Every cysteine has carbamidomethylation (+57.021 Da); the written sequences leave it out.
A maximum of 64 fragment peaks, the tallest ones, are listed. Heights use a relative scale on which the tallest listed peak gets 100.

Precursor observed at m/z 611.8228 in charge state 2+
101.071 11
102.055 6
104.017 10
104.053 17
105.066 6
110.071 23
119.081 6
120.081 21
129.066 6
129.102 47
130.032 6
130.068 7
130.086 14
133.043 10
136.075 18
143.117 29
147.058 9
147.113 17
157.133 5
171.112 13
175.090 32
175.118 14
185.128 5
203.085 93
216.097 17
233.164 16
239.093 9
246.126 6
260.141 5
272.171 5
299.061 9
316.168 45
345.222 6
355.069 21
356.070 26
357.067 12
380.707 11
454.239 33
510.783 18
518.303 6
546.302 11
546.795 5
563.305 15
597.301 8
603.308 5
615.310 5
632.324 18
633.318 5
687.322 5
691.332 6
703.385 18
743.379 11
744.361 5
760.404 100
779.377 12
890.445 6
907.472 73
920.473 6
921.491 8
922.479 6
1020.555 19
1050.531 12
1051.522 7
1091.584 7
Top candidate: MALFGANTNRK
Confidence: 0.99
Theoretical neutral mass: 1221.6288 Da; Precursor mass error: +1.8 ppm; Bonds covered: 7 of 10; From protein: V-type proton ATPase subunit E 2 (ATP6V1E2, Q96A05); Protein's organism: Homo sapiens
Annotated peaks: 101.071 (GA-CO internal) | 104.053 (immonium M) | 120.081 (immonium F) | 129.066 (GA internal) | 129.102 (y1-H2O) | 130.086 (y1-NH3) | 147.113 (y1) | 157.133 (AL-CO internal) | 175.090 (a2) | 185.128 (AL internal) | 203.085 (b2) | 216.097 (NT internal) | 316.168 (b3) | 380.707 (y7²⁺) | 454.239 (y8²⁺) | 510.783 (y9²⁺) | 518.303 (y4) | 546.302 (y10²⁺) | 603.308 (precursor-NH3²⁺) | 687.322 (b7-H2O) | 703.385 (y6) | 743.379 (y7-NH3) | 760.404 (y7) | 890.445 (y8-NH3) | 907.472 (y8) | 1020.555 (y9) | 1091.584 (y10)

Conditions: The specimen is from Homo sapiens. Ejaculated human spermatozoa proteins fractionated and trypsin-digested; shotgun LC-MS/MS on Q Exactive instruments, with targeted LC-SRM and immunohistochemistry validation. Sample details: material: ejaculated spermatozoa. Enzyme: trypsin. Frag. method: HCD.